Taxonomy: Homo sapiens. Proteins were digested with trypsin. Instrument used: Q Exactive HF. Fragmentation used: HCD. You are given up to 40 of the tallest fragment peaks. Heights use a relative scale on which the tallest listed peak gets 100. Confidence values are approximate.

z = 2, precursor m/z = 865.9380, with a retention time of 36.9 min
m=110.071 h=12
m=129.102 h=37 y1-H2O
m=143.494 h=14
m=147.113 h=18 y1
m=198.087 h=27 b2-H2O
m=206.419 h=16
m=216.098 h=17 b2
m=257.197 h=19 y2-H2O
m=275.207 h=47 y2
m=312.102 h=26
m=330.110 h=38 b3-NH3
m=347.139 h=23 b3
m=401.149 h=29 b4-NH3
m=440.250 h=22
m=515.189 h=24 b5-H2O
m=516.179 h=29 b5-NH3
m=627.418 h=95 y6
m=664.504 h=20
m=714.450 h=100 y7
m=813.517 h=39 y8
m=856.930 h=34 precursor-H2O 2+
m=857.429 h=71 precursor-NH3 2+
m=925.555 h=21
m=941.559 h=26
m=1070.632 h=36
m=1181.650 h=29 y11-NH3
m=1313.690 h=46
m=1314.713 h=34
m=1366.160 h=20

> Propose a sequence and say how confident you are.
{"QSMADQEQVSPAAIKK": "99%"}

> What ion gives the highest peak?
m/z: 714.450 | Ion: y7 | Description: the last 7 residues (SPAAIKK), charge 1+